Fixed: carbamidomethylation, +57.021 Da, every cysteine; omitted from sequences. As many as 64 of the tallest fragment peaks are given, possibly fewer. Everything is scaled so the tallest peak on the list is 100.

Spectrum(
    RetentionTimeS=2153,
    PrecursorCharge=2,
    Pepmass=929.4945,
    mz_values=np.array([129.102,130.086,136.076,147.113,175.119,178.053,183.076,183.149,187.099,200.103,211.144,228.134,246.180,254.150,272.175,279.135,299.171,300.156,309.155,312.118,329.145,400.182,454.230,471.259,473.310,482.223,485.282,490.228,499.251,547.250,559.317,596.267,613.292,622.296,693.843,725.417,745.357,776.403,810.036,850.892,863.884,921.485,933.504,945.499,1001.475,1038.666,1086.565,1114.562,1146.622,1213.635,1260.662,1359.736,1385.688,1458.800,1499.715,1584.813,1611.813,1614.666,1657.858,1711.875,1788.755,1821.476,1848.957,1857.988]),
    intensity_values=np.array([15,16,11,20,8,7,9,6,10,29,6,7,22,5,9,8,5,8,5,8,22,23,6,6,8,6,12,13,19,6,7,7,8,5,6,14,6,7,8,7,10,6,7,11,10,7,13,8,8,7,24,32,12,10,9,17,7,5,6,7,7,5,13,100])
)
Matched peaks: 147.113 (y1 +K) | 246.180 (y2 +V) | 473.310 (y4 +NL) | 933.504 (y8) | 1146.622 (y10 +GR) | 1260.662 (y11 +N) | 1359.736 (y12 +V) | 1458.800 (y13 +V) | 200.103 (b2 +AQ) | 329.145 (b3 +E) | 400.182 (b4 +A) | 499.251 (b5 +V) | 1385.688 (b13) | 1499.715 (b14 +N) | 1711.875 (b16 +LV) | 129.102 (y1-H2O) | 130.086 (y1-NH3) | 183.076 (b2-NH3) | 312.118 (b3-NH3) | 482.223 (b5-NH3) | 471.259 (a5) | 1857.988 (prec) | 300.156 (internal EAV)
Peptide matches:
  AQEAVVNGRPFSENLVK - confident, 99%
Modifications: none
Molecular formula: C81H132N24O26
Precursor mass error: -0.0 ppm
Bonds covered: 11 of 16
Precursor neutral mass: 1856.974 Da
Residues the ladder does not order: A1-Q2, G8-R9, P10-E13

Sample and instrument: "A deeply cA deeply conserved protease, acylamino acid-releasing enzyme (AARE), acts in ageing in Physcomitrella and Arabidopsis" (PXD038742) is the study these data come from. The study examines the role of acylamino acid-releasing enzymes (AARE), proteases acting on oxidized proteins, in plant ageing in the moss Physcomitrella and in Arabidopsis. Proteomics here covers immunoprecipitations of Citrine-tagged PpAARE isoforms from Physcomitrella protonema to identify the tagged protein and its interaction partners, including other AARE isoforms. Recorded for this sample: organism: Physcomitrella patens. The digesting enzyme was trypsin. Note that the instrument was Q Exactive.